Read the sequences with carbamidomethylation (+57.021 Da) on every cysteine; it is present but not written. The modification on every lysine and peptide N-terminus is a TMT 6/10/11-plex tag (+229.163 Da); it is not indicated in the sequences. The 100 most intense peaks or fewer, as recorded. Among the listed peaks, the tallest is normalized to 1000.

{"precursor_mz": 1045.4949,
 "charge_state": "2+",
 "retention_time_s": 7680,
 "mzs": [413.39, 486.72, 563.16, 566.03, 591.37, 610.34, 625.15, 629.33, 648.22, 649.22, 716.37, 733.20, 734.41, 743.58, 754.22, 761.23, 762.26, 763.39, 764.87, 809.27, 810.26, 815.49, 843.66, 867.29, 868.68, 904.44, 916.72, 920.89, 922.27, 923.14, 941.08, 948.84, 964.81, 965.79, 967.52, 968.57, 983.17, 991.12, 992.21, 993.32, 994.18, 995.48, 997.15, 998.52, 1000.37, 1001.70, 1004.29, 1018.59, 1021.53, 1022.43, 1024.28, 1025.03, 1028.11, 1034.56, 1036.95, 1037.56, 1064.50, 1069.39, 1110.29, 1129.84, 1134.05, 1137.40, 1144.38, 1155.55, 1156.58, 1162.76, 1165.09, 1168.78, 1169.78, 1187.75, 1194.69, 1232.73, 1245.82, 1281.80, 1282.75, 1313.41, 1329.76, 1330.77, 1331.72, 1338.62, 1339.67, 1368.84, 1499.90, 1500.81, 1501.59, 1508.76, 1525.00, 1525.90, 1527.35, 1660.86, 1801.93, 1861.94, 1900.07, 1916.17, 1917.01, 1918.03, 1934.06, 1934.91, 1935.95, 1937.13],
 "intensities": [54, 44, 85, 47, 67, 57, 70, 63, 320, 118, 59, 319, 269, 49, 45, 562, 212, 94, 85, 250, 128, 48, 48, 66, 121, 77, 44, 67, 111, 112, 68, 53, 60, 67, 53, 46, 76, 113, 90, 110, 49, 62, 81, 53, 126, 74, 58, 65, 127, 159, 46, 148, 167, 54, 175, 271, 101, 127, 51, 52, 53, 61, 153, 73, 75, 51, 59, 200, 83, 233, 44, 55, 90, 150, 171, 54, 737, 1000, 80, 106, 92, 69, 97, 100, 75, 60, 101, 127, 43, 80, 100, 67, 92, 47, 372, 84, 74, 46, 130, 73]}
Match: SNCGLPYFIGGEFEDR
Confidence: secure, 99%
Other contenders: none found
Chemical formula: C90[13C]4H137N22[15N]O29S | Precursor mass error: -1.2 ppm | Intensity explained: 32% | Bond coverage: 8 of 15 | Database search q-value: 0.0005 | Protein: Coenzyme A disulfide reductase (PAPYR_10563, A0ABQ8U5N0) | Protein's organism: Paratrimastix pyriformis | Measured neutral mass: 2088.975 Da
Marked peaks: b2-H2O (413.39), a3 (563.16), b3 (591.37), b4 (648.22), b4 iso1 (649.22), b5 (761.23), b5 iso1 (762.26), y7 (809.27), y7 iso1 (810.26), y8-H2O (904.44), y8 (922.27), b7 (1021.53), y9 (1069.39), b8 (1168.78), b8 iso1 (1169.78), y10 (1232.73), b9 (1281.80), y11 (1329.76), b10 (1338.62), b10 iso1 (1339.67), y13 (1499.90), y13 iso1 (1500.81)

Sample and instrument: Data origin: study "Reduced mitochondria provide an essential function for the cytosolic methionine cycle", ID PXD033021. The sample originates from Paratrimastix pyriformis. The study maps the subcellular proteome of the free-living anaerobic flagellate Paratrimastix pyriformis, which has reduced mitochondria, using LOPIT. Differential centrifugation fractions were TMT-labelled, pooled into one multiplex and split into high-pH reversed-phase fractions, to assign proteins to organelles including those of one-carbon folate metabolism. Sample details: material: cells; tmt channels: differential centrifugation subcellular fractions (LOPIT). Proteolysis: trypsin. For these measurements the instrument was Orbitrap Fusion and fragmentation was done by CID. Fragment masses are of low resolution, good to about 0.5 m/z.